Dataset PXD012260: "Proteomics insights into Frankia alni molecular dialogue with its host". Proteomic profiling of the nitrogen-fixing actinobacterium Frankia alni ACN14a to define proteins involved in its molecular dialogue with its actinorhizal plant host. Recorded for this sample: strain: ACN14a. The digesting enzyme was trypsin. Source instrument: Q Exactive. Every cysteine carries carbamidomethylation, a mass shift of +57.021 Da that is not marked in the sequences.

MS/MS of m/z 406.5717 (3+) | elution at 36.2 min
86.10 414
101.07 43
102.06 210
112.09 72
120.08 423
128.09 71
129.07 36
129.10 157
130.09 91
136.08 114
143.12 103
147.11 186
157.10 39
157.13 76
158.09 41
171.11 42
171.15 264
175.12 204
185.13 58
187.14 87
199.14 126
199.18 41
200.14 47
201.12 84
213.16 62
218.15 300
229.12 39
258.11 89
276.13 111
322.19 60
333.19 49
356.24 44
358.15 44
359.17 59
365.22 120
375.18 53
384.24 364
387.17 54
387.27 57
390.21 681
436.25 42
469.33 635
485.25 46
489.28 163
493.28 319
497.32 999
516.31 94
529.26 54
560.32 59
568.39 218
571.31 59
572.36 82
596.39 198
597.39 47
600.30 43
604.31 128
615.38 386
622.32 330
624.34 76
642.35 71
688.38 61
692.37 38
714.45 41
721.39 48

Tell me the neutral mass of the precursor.
1216.693 Da, obtained as 3 × (m/z − 1.00728).

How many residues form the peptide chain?
12 residues.

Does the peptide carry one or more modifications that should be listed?
No, nothing to report.

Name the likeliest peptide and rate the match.
RLGGLVEGAFAK [99%]

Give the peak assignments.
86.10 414 immonium L/I
101.07 43 internal GA-CO
102.06 210 immonium E
112.09 72 immonium R-NH3
120.08 423 immonium F
128.09 71 ?
129.07 36 internal GA
129.10 157 y1-H2O
130.09 91 y1-NH3
136.08 114 ?
143.12 103 internal LG-CO
147.11 186 y1
157.10 39 ?
157.13 76 ?
158.09 41 ?
171.11 42 internal LG
171.15 264 ?
175.12 204 ?
185.13 58 ?
187.14 87 ?
199.14 126 ?
199.18 41 ?
200.14 47 y2-H2O
201.12 84 y2-NH3
213.16 62 internal LV
218.15 300 y2
229.12 39 internal VE
258.11 89 internal EGA
276.13 111 internal GAF
322.19 60 ?
333.19 49 ?
356.24 44 a4
358.15 44 ?
359.17 59 ?
365.22 120 y3
375.18 53 ?
384.24 364 b4
387.17 54 ?
387.27 57 ?
390.21 681 ?
436.25 42 y4
469.33 635 a5
485.25 46 ?
489.28 163 ?
493.28 319 y5
497.32 999 b5
516.31 94 ?
529.26 54 ?
560.32 59 ?
568.39 218 a6
571.31 59 ?
572.36 82 ?
596.39 198 b6
597.39 47 ?
600.30 43 ?
604.31 128 y6-H2O
615.38 386 ?
622.32 330 y6
624.34 76 ?
642.35 71 ?
688.38 61 ?
692.37 38 ?
714.45 41 ?
721.39 48 y7
Probable second peptide in the scan: VVVELVR (2+, m/z 407.26): 175.12 = y1 | 199.14 = b2 | 387.27 = y3 | 516.31 = y4 | 615.38 = y5 | 714.45 = y6